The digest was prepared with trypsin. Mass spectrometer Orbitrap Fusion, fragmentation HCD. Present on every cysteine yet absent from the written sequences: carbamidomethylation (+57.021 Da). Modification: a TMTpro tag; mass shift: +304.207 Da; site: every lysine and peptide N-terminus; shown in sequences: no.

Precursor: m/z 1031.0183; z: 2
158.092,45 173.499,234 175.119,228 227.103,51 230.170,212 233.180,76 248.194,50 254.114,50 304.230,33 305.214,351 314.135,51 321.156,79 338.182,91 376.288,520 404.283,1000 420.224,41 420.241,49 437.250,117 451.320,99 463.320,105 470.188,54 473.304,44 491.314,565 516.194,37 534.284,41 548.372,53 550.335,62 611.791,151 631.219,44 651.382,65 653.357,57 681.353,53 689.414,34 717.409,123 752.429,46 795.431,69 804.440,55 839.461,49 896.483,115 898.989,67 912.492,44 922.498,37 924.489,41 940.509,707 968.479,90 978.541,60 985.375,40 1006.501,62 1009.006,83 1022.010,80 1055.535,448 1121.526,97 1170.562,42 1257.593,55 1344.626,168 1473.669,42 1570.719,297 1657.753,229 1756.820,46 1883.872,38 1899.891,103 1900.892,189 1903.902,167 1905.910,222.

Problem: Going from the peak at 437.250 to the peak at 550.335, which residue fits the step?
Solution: The distance between the peaks is 113.085, which fits the residue mass of leucine or isoleucine (L/I), 113.084.

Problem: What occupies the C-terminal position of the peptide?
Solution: Arginine [R].

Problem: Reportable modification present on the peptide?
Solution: No modification to report.

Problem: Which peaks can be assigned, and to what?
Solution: b1+ 404.283; y8+ 940.509; b2+ 491.314; a1+ 376.288; y9+ 1055.535; whole tag 305.214; y14+ 1570.719; y15+ 1657.753; y1+ 175.119; y12+ 1344.626; b4+ 717.409; y3+ 437.250; a2+ 463.320; b8+ 1121.526; y2+ 338.182; p-H2O++ 1022.010; y2-NH3+ 321.156; y5+ 651.382; b7+ 1006.501; y4+ 550.335; b5+ 804.440; y11+ 1257.593; int. PE 227.103; int. SPE 314.135; y7+ 839.461; y6+ 752.429; y1-NH3+ 158.092; b2-H2O+ 473.304; int. PESSDD 631.219; y10+ 1170.562; y13+ 1473.669; y3-NH3+ 420.224; y8-H2O+ 922.498; int. PESSD 516.194; a4+ 689.414

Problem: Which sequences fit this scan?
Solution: VSPESSDDTSTTIVYR
Confidence: almost certain
Competing matches: none

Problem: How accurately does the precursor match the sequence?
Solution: Theory gives m/z 1031.0190; the error is then -0.7 ppm.